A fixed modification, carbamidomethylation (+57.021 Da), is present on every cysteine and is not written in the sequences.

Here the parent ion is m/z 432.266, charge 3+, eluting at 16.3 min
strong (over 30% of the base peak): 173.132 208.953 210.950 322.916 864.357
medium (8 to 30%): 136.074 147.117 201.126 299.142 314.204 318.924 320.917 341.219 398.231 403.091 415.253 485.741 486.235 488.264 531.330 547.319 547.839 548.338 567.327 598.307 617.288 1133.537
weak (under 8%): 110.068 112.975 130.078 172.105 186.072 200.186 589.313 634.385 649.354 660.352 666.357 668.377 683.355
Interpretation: TVLIVTHGSIVR, strong, 90%
PTMs: none; Molecular formula: C58H103N17O16; Calculated monoisotopic mass: 1293.7769 Da; Share of listed intensity explained: 14%; Bonds covered: 4 of 11; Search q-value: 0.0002; Residues whose order the peaks leave open: T1-V2, I4-T6, G8-R12
Peak labels: {"173.132": "a2", "201.126": "b2", "314.204": "b3", "531.330": "y5", "547.839": "y10(2+)", "668.377": "y6"}

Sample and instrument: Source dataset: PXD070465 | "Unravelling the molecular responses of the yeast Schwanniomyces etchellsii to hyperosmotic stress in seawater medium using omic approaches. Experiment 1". The proteins had been digested by trypsin. Data were collected on TripleTOF 6600+.